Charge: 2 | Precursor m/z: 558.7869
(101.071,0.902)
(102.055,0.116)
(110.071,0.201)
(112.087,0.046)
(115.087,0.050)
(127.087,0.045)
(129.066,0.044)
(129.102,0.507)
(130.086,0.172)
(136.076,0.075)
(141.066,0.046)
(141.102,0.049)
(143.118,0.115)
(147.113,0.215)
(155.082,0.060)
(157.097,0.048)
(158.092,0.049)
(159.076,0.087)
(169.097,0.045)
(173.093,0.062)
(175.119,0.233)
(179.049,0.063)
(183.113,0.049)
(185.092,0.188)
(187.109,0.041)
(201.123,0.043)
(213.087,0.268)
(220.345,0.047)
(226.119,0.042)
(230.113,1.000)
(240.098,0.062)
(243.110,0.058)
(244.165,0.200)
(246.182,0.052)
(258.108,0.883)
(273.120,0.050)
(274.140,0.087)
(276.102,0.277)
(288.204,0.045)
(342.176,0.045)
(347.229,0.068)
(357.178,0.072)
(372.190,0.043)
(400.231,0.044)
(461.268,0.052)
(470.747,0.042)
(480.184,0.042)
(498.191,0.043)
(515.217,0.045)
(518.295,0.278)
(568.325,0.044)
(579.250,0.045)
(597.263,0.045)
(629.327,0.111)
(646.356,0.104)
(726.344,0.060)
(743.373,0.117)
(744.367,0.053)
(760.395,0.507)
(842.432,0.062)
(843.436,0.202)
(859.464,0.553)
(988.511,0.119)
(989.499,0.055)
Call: [Carbamidomethyl]-AEVNQGNTVK
Match probability: 0.80
Other candidates: AE[Carbamidomethyl]VNQGNTVK (0.05)
Fragment annotation for the leading candidate: 101.071: a1; 102.055: imm. E; 129.066: b1; 129.102: y1-H2O; 130.086: y1-NH3; 147.113: y1; 183.113: internal TV-H2O; 201.123: internal TV; 230.113: a2; 240.098: b2-H2O; 243.110: internal NQ; 246.182: y2; 258.108: b2; 273.120: internal GNT; 342.176: internal VNQ; 347.229: y3; 357.178: b3; 372.190: y7-NH3++; 461.268: y4; 518.295: y5; 629.327: y6-NH3; 646.356: y6; 743.373: y7-NH3; 760.395: y7; 842.432: y8-NH3; 859.464: y8; 988.511: y9

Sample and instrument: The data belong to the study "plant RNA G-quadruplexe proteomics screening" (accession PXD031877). Source organism: Arabidopsis thaliana. Sample details: material: 7-day-old seedling lysate. Enzyme: trypsin. MS used: Q Exactive HF-X.